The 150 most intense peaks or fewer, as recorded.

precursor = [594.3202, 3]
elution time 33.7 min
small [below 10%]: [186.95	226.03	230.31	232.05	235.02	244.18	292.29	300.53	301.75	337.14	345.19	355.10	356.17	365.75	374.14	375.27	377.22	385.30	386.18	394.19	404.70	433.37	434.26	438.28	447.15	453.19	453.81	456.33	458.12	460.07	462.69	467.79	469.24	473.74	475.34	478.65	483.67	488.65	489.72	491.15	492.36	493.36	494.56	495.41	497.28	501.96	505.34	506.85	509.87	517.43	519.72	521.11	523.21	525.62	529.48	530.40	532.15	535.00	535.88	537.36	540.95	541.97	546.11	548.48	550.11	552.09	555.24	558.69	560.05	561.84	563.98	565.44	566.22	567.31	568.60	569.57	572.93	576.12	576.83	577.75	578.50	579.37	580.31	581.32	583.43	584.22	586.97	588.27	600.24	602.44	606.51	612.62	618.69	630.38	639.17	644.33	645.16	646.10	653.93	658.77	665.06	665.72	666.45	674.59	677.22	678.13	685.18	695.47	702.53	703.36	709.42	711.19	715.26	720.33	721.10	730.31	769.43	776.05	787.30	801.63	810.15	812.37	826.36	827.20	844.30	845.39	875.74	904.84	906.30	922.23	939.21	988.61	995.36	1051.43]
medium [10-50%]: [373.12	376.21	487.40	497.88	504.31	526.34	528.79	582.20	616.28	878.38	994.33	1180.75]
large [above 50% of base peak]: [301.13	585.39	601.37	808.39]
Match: [+229.1629]-VMQGYWGEPQK[+229.1629]
ID confidence: confident
Modifications: a TMT 6/10/11-plex tag on the N-terminus and a TMT 6/10/11-plex tag on K11; Chemical formula: C76[13C]8H127N17[15N]2O21S; Theoretical neutral mass: 1779.9384 Da; Error: +0.2 ppm; Intensity explained: 43%; Bond coverage: 7 of 10; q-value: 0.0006; Protein's organism: Mus musculus; Order not fixed by the main ion series: V1-Q3, G4-Y5
Peaks accounted for: 301.13 [a1 or y3^2] | 376.21 [y1] | 377.22 [y1+i] | 394.19 [y5^2] | 487.40 [y6^2] | 497.88 [b6^2] | 504.31 [y2] | 505.34 [y2+i] | 526.34 [b7^2] | 582.20 [b8-H2O^2 or b8-NH3^2] | 588.27 [b3] | 601.37 [y3] | 602.44 [y3+i] | 730.31 [y4] | 787.30 [y5] | 808.39 [b5] | 994.33 [b6] | 995.36 [b6+i] | 1051.43 [b7]

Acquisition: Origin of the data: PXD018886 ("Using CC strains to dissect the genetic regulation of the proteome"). The sample analysed here came from Mus musculus. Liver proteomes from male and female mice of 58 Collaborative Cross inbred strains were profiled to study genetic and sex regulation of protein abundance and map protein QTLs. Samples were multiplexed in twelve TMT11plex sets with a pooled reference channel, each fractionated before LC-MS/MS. Liver lysed in urea/EPPS, reduced, alkylated, Lys-C/trypsin digested, TMT11plex labelled with pooled reference channel, basic pH reversed-phase fractionation (12 of 24 fractions), nanoLC on Accucore C18, Orbitrap Fusion Lumos SPS-MS3. Sample conditions: material: liver; strain: Collaborative Cross inbred strains (mixed); mixed: 10 Collaborative Cross mice of both sexes plus pooled reference channel. Proteolytic enzyme: trypsin. MS/MS on Orbitrap Fusion Lumos, fragmentation by CID. The fragment scans are low resolution (about ±0.5 m/z).